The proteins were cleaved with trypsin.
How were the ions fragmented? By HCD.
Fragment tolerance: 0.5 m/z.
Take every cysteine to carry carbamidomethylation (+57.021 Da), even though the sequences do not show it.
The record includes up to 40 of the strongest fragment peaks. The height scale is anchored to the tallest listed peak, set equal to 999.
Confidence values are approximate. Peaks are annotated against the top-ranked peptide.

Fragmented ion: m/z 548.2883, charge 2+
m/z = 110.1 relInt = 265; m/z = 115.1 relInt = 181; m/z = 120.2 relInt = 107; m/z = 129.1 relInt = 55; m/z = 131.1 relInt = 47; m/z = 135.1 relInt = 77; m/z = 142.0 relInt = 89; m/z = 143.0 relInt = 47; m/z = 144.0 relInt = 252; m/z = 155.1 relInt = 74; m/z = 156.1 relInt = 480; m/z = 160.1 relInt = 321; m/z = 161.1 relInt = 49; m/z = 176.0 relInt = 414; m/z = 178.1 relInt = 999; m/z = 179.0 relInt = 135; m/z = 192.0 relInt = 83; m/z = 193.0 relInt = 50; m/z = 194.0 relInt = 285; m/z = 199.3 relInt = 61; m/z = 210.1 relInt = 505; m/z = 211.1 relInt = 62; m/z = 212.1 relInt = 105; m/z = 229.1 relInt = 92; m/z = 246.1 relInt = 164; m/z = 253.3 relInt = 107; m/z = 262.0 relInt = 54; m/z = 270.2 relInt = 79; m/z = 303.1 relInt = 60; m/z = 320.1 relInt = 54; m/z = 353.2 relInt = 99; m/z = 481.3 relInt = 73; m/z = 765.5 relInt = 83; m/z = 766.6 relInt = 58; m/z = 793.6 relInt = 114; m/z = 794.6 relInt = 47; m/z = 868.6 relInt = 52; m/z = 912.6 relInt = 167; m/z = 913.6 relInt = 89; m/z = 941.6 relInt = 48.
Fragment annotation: 110.1 imm H; 120.2 imm F; 156.1 y_1; 253.3 b_2-NH3; 270.2 b_2; 303.1 y_2; 481.3 b_4; 765.5 a_7; 793.6 b_7; 794.6 b_7 isotope; 912.6 a_8
Peptide: IRPNPNTFH, probability 98%
Matched intensity: 26%
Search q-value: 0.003
Order not shown by the fragments: I1-R2, P3-N4, P5-T7